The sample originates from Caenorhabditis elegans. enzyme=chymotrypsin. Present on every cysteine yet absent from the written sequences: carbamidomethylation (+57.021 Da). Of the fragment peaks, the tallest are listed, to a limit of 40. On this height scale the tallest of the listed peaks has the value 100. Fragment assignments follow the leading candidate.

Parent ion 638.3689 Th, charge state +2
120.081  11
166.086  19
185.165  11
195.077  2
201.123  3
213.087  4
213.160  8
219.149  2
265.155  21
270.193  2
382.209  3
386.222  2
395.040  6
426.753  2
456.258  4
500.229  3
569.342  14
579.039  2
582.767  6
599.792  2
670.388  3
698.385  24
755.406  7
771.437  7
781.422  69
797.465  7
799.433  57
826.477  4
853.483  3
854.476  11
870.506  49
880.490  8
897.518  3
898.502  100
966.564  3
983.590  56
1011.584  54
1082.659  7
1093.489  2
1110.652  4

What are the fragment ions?
166.086: y1
265.155: y2
270.193: b2
456.258: b4
569.342: b5
698.385: b6
799.433: b7
898.502: b8
1011.584: b9
1110.652: b10
382.209: b3-NH3
781.422: b7-H2O
880.490: b8-H2O
670.388: a6
771.437: a7
870.506: a8
983.590: a9
1082.659: a10
185.165: internal VI-CO
201.123: internal TV
213.160: internal VI
120.081: Imm-F

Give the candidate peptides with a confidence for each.
RLEGLETVIVF (prob. 99%)